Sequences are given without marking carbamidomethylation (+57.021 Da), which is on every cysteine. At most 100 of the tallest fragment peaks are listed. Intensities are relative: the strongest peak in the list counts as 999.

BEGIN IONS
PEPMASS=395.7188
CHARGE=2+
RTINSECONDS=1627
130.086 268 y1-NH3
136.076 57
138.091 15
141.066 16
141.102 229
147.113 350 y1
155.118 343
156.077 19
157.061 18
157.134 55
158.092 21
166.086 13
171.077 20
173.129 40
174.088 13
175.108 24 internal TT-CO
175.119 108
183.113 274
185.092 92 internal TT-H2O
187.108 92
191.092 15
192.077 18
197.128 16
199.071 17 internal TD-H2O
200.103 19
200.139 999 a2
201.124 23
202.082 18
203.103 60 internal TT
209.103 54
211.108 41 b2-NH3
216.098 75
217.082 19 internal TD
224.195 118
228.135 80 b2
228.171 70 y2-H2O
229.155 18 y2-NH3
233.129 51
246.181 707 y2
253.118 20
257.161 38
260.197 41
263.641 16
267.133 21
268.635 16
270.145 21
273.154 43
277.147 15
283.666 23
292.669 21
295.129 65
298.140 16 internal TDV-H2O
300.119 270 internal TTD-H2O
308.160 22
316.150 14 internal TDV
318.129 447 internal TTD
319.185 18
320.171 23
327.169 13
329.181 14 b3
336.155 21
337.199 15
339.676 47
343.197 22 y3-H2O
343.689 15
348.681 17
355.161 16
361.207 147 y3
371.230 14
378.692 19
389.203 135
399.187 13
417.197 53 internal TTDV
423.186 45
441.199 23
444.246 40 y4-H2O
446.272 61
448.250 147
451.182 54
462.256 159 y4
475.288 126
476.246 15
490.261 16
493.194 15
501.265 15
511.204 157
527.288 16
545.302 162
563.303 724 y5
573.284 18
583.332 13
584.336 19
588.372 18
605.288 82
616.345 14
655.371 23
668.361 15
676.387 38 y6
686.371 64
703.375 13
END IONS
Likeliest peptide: NITTDVK
Match probability: 0.99
Lower-ranked matches: none
PTMs: none
Mass error: -0.2 ppm
Share of listed intensity explained: 57%
Cleavages seen: 6 of 6
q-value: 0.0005
Measured neutral mass: 789.423 Da

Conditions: Species sampled: Cajanus cajan. The sample: material: leaf. The proteins were cleaved with trypsin. Source instrument: Q Exactive HF.